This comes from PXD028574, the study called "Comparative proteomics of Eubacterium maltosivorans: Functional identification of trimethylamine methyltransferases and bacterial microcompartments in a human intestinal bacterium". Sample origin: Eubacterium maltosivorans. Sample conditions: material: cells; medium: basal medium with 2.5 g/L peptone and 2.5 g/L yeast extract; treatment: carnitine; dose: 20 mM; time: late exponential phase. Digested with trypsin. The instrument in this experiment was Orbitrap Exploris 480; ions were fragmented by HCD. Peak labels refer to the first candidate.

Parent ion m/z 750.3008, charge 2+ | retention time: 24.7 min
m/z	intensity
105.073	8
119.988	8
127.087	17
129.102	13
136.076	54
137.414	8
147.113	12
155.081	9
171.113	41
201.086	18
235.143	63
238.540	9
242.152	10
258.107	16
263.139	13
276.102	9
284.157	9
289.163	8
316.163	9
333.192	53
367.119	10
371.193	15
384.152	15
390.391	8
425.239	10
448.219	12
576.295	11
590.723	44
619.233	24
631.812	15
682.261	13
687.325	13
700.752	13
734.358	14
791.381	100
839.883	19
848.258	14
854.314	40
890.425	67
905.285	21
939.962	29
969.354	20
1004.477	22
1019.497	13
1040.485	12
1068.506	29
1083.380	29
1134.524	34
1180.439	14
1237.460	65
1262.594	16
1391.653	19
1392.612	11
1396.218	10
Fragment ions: 147.11: y1 +K | 333.19: y2 +W | 448.22: y3 +D | 682.26: y5 +MC | 854.31: y7 +GD | 1083.38: y9 +ND | 1180.44: y10 +P | 590.72: y10^2 | 1237.46: y11 +G | 619.23: y11^2 | 263.14: b2 +VY | 129.10: y1-18 | 316.16: y2-17 | 235.14: a2 | 384.15: internal-GPND | 136.08: Y immonium
Possible identities:
1) VYGPNDGDMCDWK, probability 0.99
Calculated monoisotopic mass: 1498.5857 Da
Matched intensity: 40%
Bonds covered: 8 of 12
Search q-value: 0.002
Taxon: Eubacterium maltosivorans
Neutral mass: 1498.587 Da
Residues the ladder does not order: V1-Y2, N5-D6, G7-D8, M9-C10